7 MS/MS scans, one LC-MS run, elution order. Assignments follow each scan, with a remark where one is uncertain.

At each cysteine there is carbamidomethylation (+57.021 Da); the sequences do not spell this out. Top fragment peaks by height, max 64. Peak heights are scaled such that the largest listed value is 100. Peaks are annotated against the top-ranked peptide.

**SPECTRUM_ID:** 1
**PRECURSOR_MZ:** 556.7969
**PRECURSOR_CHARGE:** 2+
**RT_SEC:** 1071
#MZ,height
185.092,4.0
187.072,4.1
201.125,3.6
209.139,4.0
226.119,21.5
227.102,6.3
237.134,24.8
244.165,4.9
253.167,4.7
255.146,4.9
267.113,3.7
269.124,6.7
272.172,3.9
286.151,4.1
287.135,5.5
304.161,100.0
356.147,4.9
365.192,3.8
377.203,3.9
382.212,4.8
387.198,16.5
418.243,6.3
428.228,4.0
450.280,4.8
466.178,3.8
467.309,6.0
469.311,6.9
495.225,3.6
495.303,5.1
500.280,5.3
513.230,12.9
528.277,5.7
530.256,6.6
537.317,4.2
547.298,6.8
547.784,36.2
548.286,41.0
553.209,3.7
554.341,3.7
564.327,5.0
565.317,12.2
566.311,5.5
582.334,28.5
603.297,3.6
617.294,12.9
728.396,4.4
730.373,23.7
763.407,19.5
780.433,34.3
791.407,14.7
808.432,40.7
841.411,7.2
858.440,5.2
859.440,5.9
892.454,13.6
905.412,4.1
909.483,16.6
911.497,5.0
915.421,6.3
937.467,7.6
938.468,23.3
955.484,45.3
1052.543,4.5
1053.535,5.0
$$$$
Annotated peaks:
m/z 185.092: internal SP
m/z 201.125: internal LS
m/z 226.119: internal PQ
m/z 227.102: internal PE
m/z 237.134: b2-NH3
m/z 286.151: y2-H2O
m/z 287.135: y2-NH3
m/z 304.161: y2
m/z 356.147: internal PEE
m/z 365.192: b3-NH3
m/z 467.309: a4
m/z 495.303: b4
m/z 513.230: y4-NH3
m/z 530.256: y4
m/z 547.298: precursor-H2O^2+
m/z 547.784: precursor-NH3^2+
m/z 548.286: precursor-NH3^2+ isotope
m/z 554.341: a5
m/z 564.327: b5-H2O
m/z 565.317: b5-NH3
m/z 582.334: b5
m/z 617.294: y5
m/z 730.373: y6
m/z 780.433: a7
m/z 791.407: b7-NH3
m/z 808.432: b7
m/z 841.411: y7-NH3
m/z 858.440: y7
m/z 859.440: y7 isotope
m/z 909.483: a8
m/z 937.467: b8
m/z 938.468: y8-NH3
m/z 955.484: y8
Shortlist:
* RPQLSPEER as its M+1 isotope - 99%

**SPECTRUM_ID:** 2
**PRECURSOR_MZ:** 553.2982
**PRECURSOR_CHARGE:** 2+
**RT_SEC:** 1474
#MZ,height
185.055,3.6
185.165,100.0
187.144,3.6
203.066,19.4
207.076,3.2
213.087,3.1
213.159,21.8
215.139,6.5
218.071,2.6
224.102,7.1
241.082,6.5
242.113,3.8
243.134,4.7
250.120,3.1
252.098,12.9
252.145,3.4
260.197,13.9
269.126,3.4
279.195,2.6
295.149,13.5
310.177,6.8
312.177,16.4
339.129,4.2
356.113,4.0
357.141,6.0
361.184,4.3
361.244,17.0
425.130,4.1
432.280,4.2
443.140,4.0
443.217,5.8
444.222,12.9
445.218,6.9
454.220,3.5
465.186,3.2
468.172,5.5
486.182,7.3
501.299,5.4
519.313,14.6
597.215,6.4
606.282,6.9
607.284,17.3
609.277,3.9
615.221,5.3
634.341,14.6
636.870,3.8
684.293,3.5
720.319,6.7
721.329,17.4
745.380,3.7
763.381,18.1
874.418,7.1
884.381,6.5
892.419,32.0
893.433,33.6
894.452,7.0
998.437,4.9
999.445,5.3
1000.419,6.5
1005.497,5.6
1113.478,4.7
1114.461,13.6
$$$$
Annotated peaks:
m/z 185.055: internal DS-H2O
m/z 185.165: a2
m/z 187.144: internal TL-CO
m/z 203.066: internal DS
m/z 213.159: b2
m/z 215.139: internal TL
m/z 243.134: internal IE
m/z 260.197: y2
m/z 361.244: y3
m/z 432.280: y4
m/z 501.299: y5-H2O
m/z 519.313: y5
m/z 634.341: y6
m/z 745.380: y7-H2O
m/z 763.381: y7
m/z 874.418: y8-H2O
m/z 892.419: y8
m/z 1005.497: y9
Shortlist:
* VIEEDSATLK as its M+1 isotope - 99%

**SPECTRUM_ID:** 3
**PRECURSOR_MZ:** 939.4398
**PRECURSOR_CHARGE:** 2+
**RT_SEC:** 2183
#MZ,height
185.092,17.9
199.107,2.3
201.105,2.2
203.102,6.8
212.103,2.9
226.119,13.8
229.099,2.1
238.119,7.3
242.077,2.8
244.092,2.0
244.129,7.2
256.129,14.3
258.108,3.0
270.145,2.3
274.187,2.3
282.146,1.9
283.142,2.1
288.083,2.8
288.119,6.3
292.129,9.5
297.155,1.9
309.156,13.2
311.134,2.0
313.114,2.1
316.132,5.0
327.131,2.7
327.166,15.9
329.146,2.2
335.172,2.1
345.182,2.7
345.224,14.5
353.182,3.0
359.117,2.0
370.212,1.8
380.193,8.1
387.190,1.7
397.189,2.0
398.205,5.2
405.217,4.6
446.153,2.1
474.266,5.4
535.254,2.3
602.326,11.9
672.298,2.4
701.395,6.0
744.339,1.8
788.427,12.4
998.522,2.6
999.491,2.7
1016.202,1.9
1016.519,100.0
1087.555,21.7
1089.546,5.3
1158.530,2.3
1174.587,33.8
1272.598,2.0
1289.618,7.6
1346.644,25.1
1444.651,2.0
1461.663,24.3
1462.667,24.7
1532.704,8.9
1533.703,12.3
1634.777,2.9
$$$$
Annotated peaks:
m/z 185.092: internal TT-H2O
m/z 201.105: internal PM-CO
m/z 203.102: internal TT
m/z 226.119: b3-H2O
m/z 229.099: internal PM
m/z 238.119: internal SAP-H2O
m/z 244.092: internal ADG
m/z 244.129: b3
m/z 256.129: internal SAP
m/z 258.108: internal QE
m/z 274.187: y2
m/z 288.083: internal DGD
m/z 288.119: internal TAD
m/z 311.134: internal QEA-H2O
m/z 316.132: internal PMS
m/z 327.166: b4-H2O
m/z 329.146: internal QEA
m/z 345.224: y3
m/z 359.117: internal ADGD
m/z 398.205: b5-H2O
m/z 474.266: y4
m/z 602.326: y5
m/z 672.298: internal PMSVQE
m/z 701.395: y6
m/z 788.427: y7
m/z 999.491: y9-NH3
m/z 1016.519: y9
m/z 1087.555: y10
m/z 1174.587: y11
m/z 1272.598: y12-NH3
m/z 1289.618: y12
m/z 1346.644: y13
m/z 1461.663: y14
m/z 1462.667: y14 isotope
m/z 1532.704: y15
m/z 1533.703: y15 isotope
Shortlist:
* AATTADGDSAPMSVQEAVR as its M+1 isotope - 99%

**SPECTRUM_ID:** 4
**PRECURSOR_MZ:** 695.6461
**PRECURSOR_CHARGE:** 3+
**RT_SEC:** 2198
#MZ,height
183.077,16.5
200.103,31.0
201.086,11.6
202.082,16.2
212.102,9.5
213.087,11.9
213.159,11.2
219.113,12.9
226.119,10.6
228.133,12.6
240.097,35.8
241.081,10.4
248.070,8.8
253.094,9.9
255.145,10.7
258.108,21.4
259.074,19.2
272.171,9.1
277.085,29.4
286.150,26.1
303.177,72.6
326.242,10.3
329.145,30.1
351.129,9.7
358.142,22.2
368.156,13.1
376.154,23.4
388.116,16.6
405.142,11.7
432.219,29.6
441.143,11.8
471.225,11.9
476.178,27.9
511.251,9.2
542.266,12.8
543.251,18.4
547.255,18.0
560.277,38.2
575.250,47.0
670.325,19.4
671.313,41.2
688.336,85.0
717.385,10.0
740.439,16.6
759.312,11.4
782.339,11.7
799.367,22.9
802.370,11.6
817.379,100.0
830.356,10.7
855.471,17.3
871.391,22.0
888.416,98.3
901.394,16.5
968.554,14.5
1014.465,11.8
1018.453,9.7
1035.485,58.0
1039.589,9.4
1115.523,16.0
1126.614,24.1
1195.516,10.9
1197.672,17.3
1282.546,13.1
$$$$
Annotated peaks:
m/z 183.077: b2-NH3
m/z 200.103: b2
m/z 201.086: internal AE
m/z 202.082: internal NS
m/z 213.159: internal VI
m/z 219.113: internal FA
m/z 228.133: internal IN
m/z 240.097: internal QE-H2O
m/z 248.070: internal SC
m/z 258.108: internal QE
m/z 259.074: internal EM(ox)-H2O
m/z 277.085: internal EM(ox)
m/z 286.150: y2-NH3
m/z 303.177: y2
m/z 329.145: b3
m/z 358.142: internal EM(ox)V-H2O
m/z 376.154: internal EM(ox)V
m/z 405.142: internal QEM(ox)
m/z 432.219: y3
m/z 476.178: b4
m/z 511.251: b5-CH4SO
m/z 542.266: y4-H2O
m/z 543.251: y4-NH3
m/z 547.255: a5
m/z 560.277: y4
m/z 575.250: b5
m/z 670.325: b6-H2O
m/z 688.336: b6
m/z 799.367: y6-H2O
m/z 802.370: b7
m/z 817.379: y6
m/z 871.391: b8-H2O
m/z 888.416: y7
m/z 1018.453: y8-NH3
m/z 1035.485: y8
m/z 1195.516: y9
m/z 1282.546: y10
Shortlist:
* AQEM(ox)VINSCFAEQQEQR as its M+1 isotope - 99%

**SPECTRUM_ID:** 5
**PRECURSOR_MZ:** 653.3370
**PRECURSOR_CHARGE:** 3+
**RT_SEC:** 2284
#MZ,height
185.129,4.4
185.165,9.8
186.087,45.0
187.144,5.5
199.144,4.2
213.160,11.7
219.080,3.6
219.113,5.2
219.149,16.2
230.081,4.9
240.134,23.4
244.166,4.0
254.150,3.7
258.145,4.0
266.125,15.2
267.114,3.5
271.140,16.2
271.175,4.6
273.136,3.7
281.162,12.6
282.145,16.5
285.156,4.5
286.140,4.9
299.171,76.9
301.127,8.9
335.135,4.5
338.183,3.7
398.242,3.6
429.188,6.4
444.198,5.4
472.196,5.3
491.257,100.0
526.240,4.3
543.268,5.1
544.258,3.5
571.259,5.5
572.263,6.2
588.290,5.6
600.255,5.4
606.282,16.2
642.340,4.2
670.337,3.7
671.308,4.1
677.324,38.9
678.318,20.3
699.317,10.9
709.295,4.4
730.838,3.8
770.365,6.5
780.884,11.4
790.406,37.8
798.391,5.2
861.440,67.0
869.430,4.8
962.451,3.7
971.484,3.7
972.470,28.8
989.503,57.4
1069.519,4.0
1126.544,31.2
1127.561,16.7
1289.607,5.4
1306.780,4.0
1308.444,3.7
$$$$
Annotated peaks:
m/z 185.129: internal AL
m/z 185.165: internal LV-CO
m/z 186.087: b2
m/z 199.144: internal VV
m/z 213.160: internal LV
m/z 266.125: internal HQ
m/z 271.140: internal VGN
m/z 271.175: a3
m/z 273.136: internal YH-CO
m/z 281.162: b3-H2O
m/z 282.145: b3-NH3
m/z 299.171: b3
m/z 301.127: internal YH
m/z 335.135: internal GNY
m/z 398.242: b4
m/z 429.188: internal YHQ
m/z 472.196: internal GNYH
m/z 491.257: y5
m/z 606.282: y6
m/z 677.324: y7
m/z 730.838: y14^2+
m/z 790.406: y8
m/z 861.440: y9
m/z 971.484: y10-H2O
m/z 972.470: y10-NH3
m/z 989.503: y10
m/z 1126.544: y11
m/z 1289.607: y12
Shortlist:
* NALVVGNYHQAIADGSTAR as its M+1 isotope - 98%

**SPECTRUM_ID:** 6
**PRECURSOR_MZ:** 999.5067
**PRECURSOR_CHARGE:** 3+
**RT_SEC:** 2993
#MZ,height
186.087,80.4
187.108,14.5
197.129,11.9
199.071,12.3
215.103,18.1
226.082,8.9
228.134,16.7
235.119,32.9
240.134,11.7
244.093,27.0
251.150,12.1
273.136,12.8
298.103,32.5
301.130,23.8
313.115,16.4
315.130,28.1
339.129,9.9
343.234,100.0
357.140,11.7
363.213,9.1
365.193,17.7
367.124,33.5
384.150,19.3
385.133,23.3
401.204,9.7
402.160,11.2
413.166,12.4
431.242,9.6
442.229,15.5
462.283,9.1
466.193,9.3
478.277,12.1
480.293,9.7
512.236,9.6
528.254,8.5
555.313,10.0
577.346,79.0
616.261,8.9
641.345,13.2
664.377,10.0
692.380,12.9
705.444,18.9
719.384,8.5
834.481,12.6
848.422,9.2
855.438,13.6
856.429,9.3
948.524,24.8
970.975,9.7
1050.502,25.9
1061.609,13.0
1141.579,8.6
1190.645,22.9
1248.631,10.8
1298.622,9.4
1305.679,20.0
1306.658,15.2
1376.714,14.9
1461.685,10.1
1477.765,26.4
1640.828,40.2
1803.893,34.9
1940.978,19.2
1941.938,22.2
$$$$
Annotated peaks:
m/z 186.087: b2
m/z 187.108: internal SV
m/z 197.129: internal PV
m/z 215.103: internal VD
m/z 226.082: internal NE-H2O
m/z 228.134: internal LN
m/z 235.119: internal PH
m/z 244.093: internal NE
m/z 251.150: internal LH
m/z 273.136: internal HY-CO
m/z 298.103: b3-NH3
m/z 301.130: internal HY
m/z 315.130: b3
m/z 343.234: y3
m/z 363.213: internal KPH
m/z 384.150: b4-H2O
m/z 385.133: b4-NH3
m/z 401.204: internal SVDV
m/z 402.160: b4
m/z 431.242: internal PHPV
m/z 462.283: y4-H2O
m/z 480.293: y4
m/z 577.346: y5
m/z 616.261: b6
m/z 705.444: y6
m/z 834.481: y7
m/z 948.524: y8
m/z 970.975: y16^2+
m/z 1061.609: y9
m/z 1141.579: y19^2+
m/z 1190.645: y10
m/z 1248.631: y21^2+
m/z 1305.679: y11
m/z 1376.714: y12
m/z 1477.765: y13
m/z 1640.828: y14
m/z 1803.893: y15
Shortlist:
* ANESVDVLN(deam)LHYYTADELNEKPHPVK - 75%
* ANESVDVLNLHYYTADELNEKPHPVK as its M+1 isotope - 15%
The extra dalton could be deamidation or an isotope peak.

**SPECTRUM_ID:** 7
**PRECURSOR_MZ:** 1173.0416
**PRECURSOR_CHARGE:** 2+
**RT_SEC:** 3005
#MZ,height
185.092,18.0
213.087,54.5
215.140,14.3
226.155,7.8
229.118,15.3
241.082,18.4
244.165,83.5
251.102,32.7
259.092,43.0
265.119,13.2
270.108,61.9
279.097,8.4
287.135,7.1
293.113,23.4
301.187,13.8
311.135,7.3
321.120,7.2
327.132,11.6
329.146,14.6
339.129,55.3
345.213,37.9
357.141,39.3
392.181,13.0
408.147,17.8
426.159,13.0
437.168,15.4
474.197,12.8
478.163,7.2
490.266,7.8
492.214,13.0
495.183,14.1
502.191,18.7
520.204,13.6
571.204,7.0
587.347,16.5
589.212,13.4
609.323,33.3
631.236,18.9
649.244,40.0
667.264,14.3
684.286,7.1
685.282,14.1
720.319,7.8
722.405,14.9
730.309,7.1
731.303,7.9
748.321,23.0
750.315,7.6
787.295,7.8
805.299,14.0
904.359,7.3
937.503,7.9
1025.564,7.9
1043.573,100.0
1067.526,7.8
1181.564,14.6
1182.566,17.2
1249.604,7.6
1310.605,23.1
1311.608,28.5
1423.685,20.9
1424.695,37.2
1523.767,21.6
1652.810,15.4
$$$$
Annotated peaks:
m/z 226.155: y2-H2O
m/z 244.165: y2
m/z 270.108: internal PN(deam)G
m/z 345.213: y3
m/z 357.141: internal SPN(deam)G
m/z 392.181: internal YEV
m/z 426.159: b5-H2O
m/z 437.168: internal GSYE
m/z 490.266: y4-H2O
m/z 520.204: internal PN(deam)GSY
m/z 609.323: y5
m/z 649.244: internal PN(deam)GSYE
m/z 722.405: y6
m/z 805.299: b8-H2O
m/z 904.359: b9-H2O
m/z 937.503: y8
m/z 1181.564: y10
m/z 1182.566: y10 isotope
m/z 1310.605: y11
m/z 1311.608: y11 isotope
m/z 1423.685: y12
Shortlist:
* SSPN(deam)GSYEVIEDENTLTYTPK - 80%
* SSPNGSYEVIEDEN(deam)TLTYTPK - 5%

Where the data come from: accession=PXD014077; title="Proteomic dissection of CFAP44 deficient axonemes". The sample under study is from Leishmania mexicana MHOM/GT/2001/U1103. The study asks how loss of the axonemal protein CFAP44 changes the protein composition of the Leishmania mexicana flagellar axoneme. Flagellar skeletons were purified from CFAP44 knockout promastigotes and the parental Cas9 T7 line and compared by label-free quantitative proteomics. Recorded for this sample: strain: MHOM/GT/2001/U1103 Cas9 T7; material: flagellar skeletons (axonemes) of promastigotes; genotype: parental (Cas9 T7); extract: detergent- and salt-insoluble flagellar skeleton fraction. Digested with trypsin. Tandem mass spectra were obtained on Q Exactive by means of HCD fragmentation.